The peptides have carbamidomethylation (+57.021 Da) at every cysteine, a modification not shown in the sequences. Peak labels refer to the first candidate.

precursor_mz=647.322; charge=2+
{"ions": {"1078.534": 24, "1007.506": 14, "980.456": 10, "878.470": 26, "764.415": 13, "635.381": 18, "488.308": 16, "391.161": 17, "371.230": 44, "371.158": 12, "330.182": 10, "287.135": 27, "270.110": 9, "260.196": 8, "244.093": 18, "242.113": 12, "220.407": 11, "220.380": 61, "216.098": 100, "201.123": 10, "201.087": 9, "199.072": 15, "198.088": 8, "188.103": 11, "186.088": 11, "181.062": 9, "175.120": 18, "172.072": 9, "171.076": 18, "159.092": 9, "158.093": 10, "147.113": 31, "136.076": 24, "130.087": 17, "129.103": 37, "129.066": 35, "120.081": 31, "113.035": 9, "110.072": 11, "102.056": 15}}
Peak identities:
m/z 102.056: E immonium
m/z 120.081: F immonium
m/z 129.103: y1-H2O
m/z 130.087: y1-NH3
m/z 147.113: y1
m/z 158.093: int NA-CO
m/z 186.088: int NA
m/z 188.103: a2
m/z 198.088: b2-H2O
m/z 199.072: b2-NH3
m/z 201.087: int AE
m/z 216.098: b2
m/z 244.093: int EN
m/z 260.196: y2
m/z 270.110: b3-NH3
m/z 287.135: b3
m/z 371.230: y3-H2O
m/z 391.161: int NEF
m/z 488.308: y4
m/z 635.381: y5
m/z 764.415: y6
m/z 878.470: y7
m/z 1007.506: y8
m/z 1078.534: y9
ID: TNAENEFVT[Formyl]IK
Assignment confidence: 90%
Modifications: formylation on T9
Chemical formula: C56H88N14O21
Calculated monoisotopic mass: 1292.6248 Da
Backbone bonds with an ion: 8 of 10
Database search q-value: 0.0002
Taxon: Homo sapiens
Neutral mass: 1292.629 Da
Residues whose order the peaks leave open: T1-N2, V8-T9

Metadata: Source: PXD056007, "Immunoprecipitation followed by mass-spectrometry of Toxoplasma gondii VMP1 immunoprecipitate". The sample material stems from Toxoplasma gondii RH. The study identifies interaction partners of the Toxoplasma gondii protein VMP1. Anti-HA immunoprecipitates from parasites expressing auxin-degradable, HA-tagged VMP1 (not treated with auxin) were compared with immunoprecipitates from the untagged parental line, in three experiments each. Sample details: strain: RH TIR1; material: tachyzoites grown in human foreskin fibroblasts; genotype: parental (RHTIR1); treatment: no auxin (IAA); time: 48 h post-infection; extract: anti-HA immunoprecipitate. Protein digestion was performed with trypsin. Instrument: Q Exactive HF (fragmentation by HCD).